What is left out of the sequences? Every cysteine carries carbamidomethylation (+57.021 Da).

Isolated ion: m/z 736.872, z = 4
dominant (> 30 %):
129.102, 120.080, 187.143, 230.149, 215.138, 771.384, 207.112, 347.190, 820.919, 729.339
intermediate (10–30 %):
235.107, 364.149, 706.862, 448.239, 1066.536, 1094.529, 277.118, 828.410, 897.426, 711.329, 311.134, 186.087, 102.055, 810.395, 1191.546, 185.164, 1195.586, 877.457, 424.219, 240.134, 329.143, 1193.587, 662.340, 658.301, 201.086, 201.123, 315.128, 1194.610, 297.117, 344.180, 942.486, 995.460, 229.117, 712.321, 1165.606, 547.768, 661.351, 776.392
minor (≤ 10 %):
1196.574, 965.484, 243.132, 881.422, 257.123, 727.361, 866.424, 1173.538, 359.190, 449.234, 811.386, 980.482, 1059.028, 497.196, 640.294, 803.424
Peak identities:
  102.055 imm. E
  120.080 imm. F
  186.087 int GQ
  187.143 a2
  201.086 y2-H2O
  201.123 int VT
  207.112 int SF-CO
  215.138 b2
  229.117 int VE
  230.149 int TK
  235.107 int SF
  243.132 int LE
  257.123 int GQA
  277.118 int FE
  297.117 int EGQ-H2O
  315.128 int EGQ
  344.180 b3
  347.190 y3
  359.190 int TKE
  364.149 int SFE
  448.239 y4
  640.294 b6-H2O
  658.301 b6
  661.351 y6
  706.862 y14^2
  711.329 b7-H2O
  729.339 b7
  771.384 y15^2
  803.424 y8
  810.395 b8-H2O
  811.386 b8-NH3
  820.919 y16^2
  828.410 b8
  877.457 y17^2
  897.426 b9-H2O
  1059.028 y20^2
  1173.538 b11-H2O
  1191.546 b11
Matches:
1. TLEEGQAVSFEIVEGNRGPQAANVTKEA, probability 90%
Molecular formula: C125H202N36O46; Matched intensity: 68%; Bond coverage: 13 of 27; Organism: Bacillus subtilis; Measured neutral mass: 2943.459 Da; Residues the ladder does not order: T1-L2, E4-Q6, S9-E11, G15-Q20, N23-V24, K26-A28

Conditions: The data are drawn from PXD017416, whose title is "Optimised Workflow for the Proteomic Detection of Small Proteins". The specimen is from Bacillus subtilis subsp. subtilis str. 168. The sample: strain: 168 trp+; material: cells (intracellular proteins); extract: Lys-C digest; method: Q Exactive, HCD. The data were collected using HCD fragmentation.